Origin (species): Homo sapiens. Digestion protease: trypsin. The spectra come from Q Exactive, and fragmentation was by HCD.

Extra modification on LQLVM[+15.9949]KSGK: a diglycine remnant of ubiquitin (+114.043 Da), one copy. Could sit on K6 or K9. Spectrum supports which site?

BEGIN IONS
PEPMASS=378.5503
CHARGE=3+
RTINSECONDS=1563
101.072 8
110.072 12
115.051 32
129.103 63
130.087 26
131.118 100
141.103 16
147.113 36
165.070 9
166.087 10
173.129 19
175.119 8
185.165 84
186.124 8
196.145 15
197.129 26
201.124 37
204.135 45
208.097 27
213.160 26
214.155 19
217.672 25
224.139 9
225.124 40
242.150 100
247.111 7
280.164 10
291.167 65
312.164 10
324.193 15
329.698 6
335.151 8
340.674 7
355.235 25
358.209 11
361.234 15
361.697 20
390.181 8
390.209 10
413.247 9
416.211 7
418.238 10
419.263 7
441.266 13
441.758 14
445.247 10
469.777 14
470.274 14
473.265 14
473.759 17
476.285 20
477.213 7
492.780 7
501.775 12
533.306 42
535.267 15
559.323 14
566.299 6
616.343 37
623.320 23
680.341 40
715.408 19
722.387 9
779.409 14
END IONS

K6 is the modified position, so the peptide reads LQLVM[+15.9949]K[+114.0429]SGK. Compatible with y1 at 147.113, y2 at 204.135 and y3 at 291.167: K6. Not compatible: K9.

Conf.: confident
Annotated peaks:
| m/z | ion |
|---|---|
| 101.072 | Q immonium |
| 129.103 | y1-H2O |
| 130.087 | y1-NH3 |
| 147.113 | y1 |
| 186.124 | y2-H2O |
| 204.135 | y2 |
| 214.155 | a2 |
| 224.139 | b2-H2O |
| 225.124 | b2-NH3 |
| 242.150 | b2 |
| 291.167 | y3 |
| 340.674 | y5 2+ |
| 355.235 | b3 |
| 358.209 | y6-CH4SO 2+ |
| 390.209 | y6 2+ |
| 477.213 | int. M[+15.9949]K[+114.0429]S |
| 501.775 | y8-H2O 2+ |
| 533.306 | y4 |
| 616.343 | y5-CH4SO |
| 680.341 | y5 |
| 715.408 | y6-CH4SO |
| 779.409 | y6 |